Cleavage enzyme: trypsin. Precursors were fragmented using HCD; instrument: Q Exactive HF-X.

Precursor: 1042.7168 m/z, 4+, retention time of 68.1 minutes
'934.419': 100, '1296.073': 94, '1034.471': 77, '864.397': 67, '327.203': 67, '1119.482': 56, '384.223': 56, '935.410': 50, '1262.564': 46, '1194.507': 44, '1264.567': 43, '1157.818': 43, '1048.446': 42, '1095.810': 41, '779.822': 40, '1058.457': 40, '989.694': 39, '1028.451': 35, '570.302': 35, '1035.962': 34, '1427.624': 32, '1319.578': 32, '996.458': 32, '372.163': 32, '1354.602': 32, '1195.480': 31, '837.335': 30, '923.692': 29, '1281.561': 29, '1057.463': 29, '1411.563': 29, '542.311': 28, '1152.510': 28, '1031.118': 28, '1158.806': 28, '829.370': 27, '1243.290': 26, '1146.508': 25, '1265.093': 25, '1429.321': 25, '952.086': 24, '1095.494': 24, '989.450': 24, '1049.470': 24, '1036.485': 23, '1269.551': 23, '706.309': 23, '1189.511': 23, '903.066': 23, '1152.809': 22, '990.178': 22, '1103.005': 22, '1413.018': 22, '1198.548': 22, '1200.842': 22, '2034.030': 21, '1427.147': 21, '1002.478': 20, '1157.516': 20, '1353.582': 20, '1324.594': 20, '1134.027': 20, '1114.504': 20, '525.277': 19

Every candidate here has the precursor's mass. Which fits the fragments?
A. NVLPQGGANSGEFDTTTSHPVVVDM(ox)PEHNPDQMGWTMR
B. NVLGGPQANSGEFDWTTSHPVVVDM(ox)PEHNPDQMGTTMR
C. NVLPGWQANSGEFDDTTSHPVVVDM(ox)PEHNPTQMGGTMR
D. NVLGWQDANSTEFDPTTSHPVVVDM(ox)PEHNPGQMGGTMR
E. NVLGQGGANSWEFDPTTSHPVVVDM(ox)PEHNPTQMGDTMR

D. Matched b and y ions stand at 2 for A, 3 for B, 2 for C, 20 for D and 3 for E.

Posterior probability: 99%
Fragment matches: {"934.419": "y9", "1048.446": "y10", "706.309": "y13^2", "779.822": "y14^2", "837.335": "y15^2", "1034.471": "y19^2", "1103.005": "y20^2", "1146.508": "y21^2", "1296.073": "y24^2", "864.397": "y24^3", "1353.582": "y25^2", "1427.147": "y26^2", "1028.451": "y28^3", "1057.463": "y29^3", "1095.494": "y30^3", "1157.516": "y32^3", "327.203": "b3", "384.223": "b4", "570.302": "b5", "1198.548": "b22^2", "1427.624": "b26^2", "372.163": "int(GWQ)"}